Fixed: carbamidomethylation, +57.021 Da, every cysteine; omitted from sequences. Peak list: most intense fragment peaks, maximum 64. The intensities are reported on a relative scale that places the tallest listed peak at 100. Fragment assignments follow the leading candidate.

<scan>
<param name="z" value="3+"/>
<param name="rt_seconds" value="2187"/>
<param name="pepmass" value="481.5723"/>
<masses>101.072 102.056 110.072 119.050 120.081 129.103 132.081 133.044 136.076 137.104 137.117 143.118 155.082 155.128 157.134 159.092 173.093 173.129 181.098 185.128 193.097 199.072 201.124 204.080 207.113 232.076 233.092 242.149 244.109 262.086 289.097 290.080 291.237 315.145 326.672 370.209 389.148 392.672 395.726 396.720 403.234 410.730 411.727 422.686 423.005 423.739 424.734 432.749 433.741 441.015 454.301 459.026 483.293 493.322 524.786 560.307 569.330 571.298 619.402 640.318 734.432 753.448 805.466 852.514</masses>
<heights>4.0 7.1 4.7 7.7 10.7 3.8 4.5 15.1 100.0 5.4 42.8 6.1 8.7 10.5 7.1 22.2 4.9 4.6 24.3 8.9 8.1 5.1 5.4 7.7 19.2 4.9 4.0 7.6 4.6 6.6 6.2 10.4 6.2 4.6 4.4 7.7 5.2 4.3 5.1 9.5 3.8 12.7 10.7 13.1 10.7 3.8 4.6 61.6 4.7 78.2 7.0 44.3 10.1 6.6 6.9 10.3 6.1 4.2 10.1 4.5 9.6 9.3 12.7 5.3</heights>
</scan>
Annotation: imm(Q) = 101.072, imm(C(cam)) = 133.044, imm(Y) = 136.076, imm(W) = 159.092, y1 = 185.128, y2 = 242.149, int(CAG) = 289.097, int(AGW) = 315.145, y3 = 370.209, y7²⁺ = 403.234, y4 = 483.293, y9²⁺ = 524.786, y10²⁺ = 560.307, y5 = 619.402, y11²⁺ = 640.318, y6 = 734.432, y7 = 805.466
Peptide matches: {"YCAGWADK(+8)IQGR(+10)": "99%"}
PTMs: a heavy SILAC label on K8 and a heavy SILAC label on R12; Error: +4.1 ppm; Share of listed intensity explained: 31%; Bonds covered: 10 of 11; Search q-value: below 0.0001; Precursor neutral mass: 1441.695 Da

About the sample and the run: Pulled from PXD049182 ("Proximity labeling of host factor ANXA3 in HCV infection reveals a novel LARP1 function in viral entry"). Recorded for this sample: organism: Homo sapiens; hepatitis C virus; strain: Huh7.5; material: cell lysate streptavidin pull-down; extract: biotinylated proteins, streptavidin enrichment, in-gel trypsin digest. The peptides result from digestion with trypsin. MS2 spectra: HCD, acquired on Q Exactive.